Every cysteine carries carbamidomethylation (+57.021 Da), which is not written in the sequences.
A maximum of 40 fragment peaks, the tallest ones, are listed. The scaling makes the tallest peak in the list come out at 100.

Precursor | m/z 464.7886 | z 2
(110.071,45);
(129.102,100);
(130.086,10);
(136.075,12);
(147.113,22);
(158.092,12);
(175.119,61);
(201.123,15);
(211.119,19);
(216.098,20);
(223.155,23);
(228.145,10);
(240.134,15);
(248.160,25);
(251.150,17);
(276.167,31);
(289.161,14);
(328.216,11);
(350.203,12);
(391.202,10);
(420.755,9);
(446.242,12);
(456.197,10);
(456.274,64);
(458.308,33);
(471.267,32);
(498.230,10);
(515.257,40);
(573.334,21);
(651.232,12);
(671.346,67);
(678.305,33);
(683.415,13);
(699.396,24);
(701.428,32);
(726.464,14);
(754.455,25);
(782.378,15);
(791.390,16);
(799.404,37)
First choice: ARKDIVAR - 0.99
Modifications: none
Molecular formula: C39H73N15O11
Intensity explained: 35%
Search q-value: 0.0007
From protein: Vigilin (HDLBP, Q00341)
Position in protein: 139-146
Species: Homo sapiens
Neutral mass: 927.563 Da
Residues the ladder does not order: A1-R2, I5-V6
Ions assigned: 158.092 (y1-NH3); 175.119 (y1); 211.119 (b2-NH3); 228.145 (b2); 420.755 (y7-NH3++); 456.274 (parent-NH3++); 458.308 (y4); 471.267 (b4); 573.334 (y5); 683.415 (b6); 701.428 (y6); 726.464 (a7); 754.455 (b7)

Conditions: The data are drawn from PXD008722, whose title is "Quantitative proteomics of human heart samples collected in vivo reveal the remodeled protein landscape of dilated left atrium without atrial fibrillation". Sample species: Homo sapiens. The sample: material: right atrium biopsy; clinical group: mitral valve regurgitation; fraction: 2. Protein digestion was performed with trypsin. MS/MS on Q Exactive, fragmentation by HCD.